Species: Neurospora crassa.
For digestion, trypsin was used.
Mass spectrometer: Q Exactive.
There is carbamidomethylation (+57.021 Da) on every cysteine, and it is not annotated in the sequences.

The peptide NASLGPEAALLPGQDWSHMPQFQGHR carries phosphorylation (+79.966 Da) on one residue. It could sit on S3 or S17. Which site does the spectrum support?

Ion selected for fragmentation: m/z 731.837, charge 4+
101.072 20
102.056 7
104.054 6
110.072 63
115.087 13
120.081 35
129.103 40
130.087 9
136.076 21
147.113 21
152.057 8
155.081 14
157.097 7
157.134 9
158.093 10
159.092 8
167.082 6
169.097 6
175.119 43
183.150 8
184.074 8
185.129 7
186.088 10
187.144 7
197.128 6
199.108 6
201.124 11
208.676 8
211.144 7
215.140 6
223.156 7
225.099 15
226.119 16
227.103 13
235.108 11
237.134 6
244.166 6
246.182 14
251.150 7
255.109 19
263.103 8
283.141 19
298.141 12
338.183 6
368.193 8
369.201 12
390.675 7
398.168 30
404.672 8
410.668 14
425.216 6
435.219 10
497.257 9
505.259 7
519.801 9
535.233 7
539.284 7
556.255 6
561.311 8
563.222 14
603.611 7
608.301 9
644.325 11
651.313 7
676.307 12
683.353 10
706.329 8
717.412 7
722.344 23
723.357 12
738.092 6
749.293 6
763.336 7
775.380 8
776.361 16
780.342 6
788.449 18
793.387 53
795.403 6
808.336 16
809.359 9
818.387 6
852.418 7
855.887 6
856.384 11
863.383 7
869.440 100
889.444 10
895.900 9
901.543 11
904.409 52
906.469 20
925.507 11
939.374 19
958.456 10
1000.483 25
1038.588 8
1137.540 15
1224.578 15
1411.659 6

Ion evidence (y12(2+) at 763.336, y15(2+) at 904.409 and y10 at 1224.578) fits S3, not S17. S3 bears the modification, and the peptide is NAS[+79.9663]LGPEAALLPGQDWSHMPQFQGHR.

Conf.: 99%
Identified fragments: 101.072 [Imm-Q], 102.056 [Imm-E], 104.054 [Imm-M], 110.072 [Imm-H], 120.081 [Imm-F], 155.081 [int GP], 157.134 [int AL-CO], 158.093 [a2], 159.092 [Imm-W], 175.119 [y1], 183.150 [int LP-CO], 185.129 [int AL], 186.088 [b2], 199.108 [int PE-CO], 211.144 [int LP], 225.099 [int SH], 226.119 [int PQ], 227.103 [int PE], 255.109 [b3-H3PO4], 283.141 [int PGQ], 298.141 [int PEA], 368.193 [b4-H3PO4], 369.201 [y3], 398.168 [int PGQD], 425.216 [b5-H3PO4], 435.219 [y7(2+)], 497.257 [y4], 644.325 [y5], 651.313 [b7-H3PO4], 722.344 [b8-H3PO4], 749.293 [b7], 763.336 [y12(2+)], 793.387 [b9-H3PO4], 852.418 [y7-NH3], 855.887 [y14(2+)], 856.384 [y14(2+) 13C], 869.440 [y7], 895.900 [y15-NH3(2+)], 904.409 [y15(2+)], 906.469 [b10-H3PO4], 1000.483 [y8], 1137.540 [y9], 1224.578 [y10]